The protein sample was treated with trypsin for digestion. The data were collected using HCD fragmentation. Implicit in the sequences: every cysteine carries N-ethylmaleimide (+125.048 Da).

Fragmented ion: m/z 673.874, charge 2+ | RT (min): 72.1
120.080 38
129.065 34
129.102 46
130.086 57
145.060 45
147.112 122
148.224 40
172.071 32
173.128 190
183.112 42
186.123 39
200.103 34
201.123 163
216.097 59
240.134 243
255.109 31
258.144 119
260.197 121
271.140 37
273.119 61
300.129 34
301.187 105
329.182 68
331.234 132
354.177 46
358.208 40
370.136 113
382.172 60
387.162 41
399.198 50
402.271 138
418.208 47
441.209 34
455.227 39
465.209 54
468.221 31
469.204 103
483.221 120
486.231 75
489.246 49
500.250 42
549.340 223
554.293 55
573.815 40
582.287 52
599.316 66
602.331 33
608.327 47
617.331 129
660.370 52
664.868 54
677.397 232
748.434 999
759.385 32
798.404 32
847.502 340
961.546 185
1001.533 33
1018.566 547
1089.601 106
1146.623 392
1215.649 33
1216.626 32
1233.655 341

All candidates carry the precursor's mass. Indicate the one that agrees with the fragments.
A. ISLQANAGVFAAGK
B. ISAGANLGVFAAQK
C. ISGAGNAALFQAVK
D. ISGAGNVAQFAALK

D
b and y ions matched to peaks: 7 for A, 9 for B, 13 for C and 21 for D.

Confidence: 99%
Annotated peaks: {"120.080": "imm F", "129.065": "GA internal", "129.102": "y1-H2O", "130.086": "y1-NH3", "145.060": "SG internal", "147.112": "y1", "172.071": "GN internal", "173.128": "a2", "183.112": "b2-H2O", "200.103": "AQ internal", "201.123": "b2", "216.097": "SGA internal", "240.134": "b3-H2O", "258.144": "b3", "260.197": "y2", "271.140": "GNV internal", "273.119": "SGAG internal", "300.129": "GAGN internal", "301.187": "a4", "329.182": "b4", "331.234": "y3", "402.271": "y4", "418.208": "AQFA internal", "483.221": "b6-NH3", "500.250": "b6", "549.340": "y5", "573.815": "y12++", "582.287": "b7-NH3", "599.316": "b7", "608.327": "y13-H2O++", "617.331": "y13++", "660.370": "y6-NH3", "664.868": "p-H2O++", "677.397": "y6", "748.434": "y7", "798.404": "b9", "847.502": "y8", "961.546": "y9", "1001.533": "y10-NH3", "1018.566": "y10", "1089.601": "y11", "1146.623": "y12", "1215.649": "y13-H2O", "1216.626": "y13-NH3", "1233.655": "y13"}